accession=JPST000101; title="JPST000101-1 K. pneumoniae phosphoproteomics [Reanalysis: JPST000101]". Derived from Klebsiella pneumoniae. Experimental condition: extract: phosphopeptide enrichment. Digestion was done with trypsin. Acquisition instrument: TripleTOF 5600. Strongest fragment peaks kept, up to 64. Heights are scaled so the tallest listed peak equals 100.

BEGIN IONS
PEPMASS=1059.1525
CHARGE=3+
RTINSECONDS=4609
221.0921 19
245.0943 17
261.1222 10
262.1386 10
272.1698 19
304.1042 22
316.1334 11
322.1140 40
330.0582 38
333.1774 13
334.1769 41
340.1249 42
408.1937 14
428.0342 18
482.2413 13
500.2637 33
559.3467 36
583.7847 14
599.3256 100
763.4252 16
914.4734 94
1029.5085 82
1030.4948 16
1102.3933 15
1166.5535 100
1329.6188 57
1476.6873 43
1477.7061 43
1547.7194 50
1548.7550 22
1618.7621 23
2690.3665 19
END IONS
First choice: DSHPMAVM(ox)C(cam)GITGALAAFYHDSLDVNNPR (confidence 65%) or DSHPM(ox)AVMC(cam)GITGALAAFYHDSLDVNNPR (confidence 25%)
Positional isomers that this scan does not fully resolve.
Observed mass: 3174.436 Da
Fragment ions (best match):
ion	m/z
y10	1166.5535
y5	599.3256
y8	914.4734
y9	1029.5085
y11	1329.6188
y13	1547.7194
y12	1476.6873
b3	340.1249
b3-H2O	322.1140
y4	500.2637
y14	1618.7621
y2	272.1698
b10	1102.3933
y10^2+	583.7847